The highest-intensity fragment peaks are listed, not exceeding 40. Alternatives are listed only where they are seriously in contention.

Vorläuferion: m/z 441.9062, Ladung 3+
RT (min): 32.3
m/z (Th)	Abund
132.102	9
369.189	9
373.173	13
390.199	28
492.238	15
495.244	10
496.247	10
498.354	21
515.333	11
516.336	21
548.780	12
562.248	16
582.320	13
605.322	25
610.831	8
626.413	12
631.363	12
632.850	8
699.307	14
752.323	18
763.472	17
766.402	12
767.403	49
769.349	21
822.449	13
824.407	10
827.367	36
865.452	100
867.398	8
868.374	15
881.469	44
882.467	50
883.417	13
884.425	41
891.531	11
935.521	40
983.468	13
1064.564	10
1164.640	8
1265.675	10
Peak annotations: 132.102 y1 +L; 498.354 z4; 626.413 z5 +Q; 763.472 z6 +H; 935.521 z8 +DG; 1064.564 z9 +E; 582.320 z10 2+ +V; 610.831 z11 2+ +G; 373.173 b4; 390.199 c4; 562.248 c6 +DG; 699.307 c7 +H; 827.367 c8 +Q; 983.468 c9 +R; 492.238 c9 2+; 548.780 c10 2+ +I; 605.322 c11 2+ +I; 1164.640 z10+H
Putative peptide: SGVEDGHQRIIL
Certainty: 0.99
PTMs: none | Chemical formula: C56H94N18O19 | Calculated monoisotopic mass: 1322.6943 Da | Precursor mass error: +1.9 ppm | Matched intensity: 39% | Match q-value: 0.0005 | Observed mass: 1322.697 Da

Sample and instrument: The sample under study is from Homo sapiens. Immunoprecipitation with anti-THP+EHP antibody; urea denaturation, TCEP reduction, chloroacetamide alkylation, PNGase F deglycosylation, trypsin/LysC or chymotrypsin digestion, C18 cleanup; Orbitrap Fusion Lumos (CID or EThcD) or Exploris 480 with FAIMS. Sample conditions: method: Orbitrap Fusion Lumos, chymotrypsin digest, EThcD. Proteolytic enzyme: chymotrypsin. Dissociation method: EThcD.